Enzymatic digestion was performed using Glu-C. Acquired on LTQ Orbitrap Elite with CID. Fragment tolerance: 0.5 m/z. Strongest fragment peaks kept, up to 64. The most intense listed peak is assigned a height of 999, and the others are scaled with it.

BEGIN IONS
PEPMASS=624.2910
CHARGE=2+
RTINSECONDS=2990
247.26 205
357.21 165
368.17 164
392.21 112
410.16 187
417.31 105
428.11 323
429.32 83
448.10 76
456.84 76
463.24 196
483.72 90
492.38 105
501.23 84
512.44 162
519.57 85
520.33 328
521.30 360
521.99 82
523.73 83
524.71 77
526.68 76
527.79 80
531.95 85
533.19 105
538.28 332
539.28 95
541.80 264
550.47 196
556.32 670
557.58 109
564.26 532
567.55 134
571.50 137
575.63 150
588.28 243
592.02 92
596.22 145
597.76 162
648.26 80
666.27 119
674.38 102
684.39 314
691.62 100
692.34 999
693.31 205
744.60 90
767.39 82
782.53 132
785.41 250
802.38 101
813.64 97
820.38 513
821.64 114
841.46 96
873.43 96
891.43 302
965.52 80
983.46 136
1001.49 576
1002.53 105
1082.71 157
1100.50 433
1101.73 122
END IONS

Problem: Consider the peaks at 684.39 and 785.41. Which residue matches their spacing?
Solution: The step is 101.02; threonine (T) has residue mass 101.05 and matches it.

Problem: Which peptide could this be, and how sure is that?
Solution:
* STPAAQQTSEVE 99%

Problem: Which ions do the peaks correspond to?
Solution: 247.26 y2; 463.24 y4; 564.26 y5; 692.34 y6; 820.38 y7; 891.43 y8; 357.21 b4; 428.11 b5; 556.32 b6; 684.39 b7; 785.41 b8; 1001.49 b10; 1100.50 b11; 802.38 y7-H2O; 873.43 y8-H2O; 410.16 b5-H2O; 538.28 b6-H2O; 666.27 b7-H2O; 767.39 b8-H2O; 983.46 b10-H2O; 693.31 y6 M+1; 1002.53 b10 M+1

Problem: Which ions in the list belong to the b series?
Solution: b4, b5, b6, b7, b8, b10 and b11.

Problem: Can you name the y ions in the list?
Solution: y2, y4, y5, y6, y7 and y8.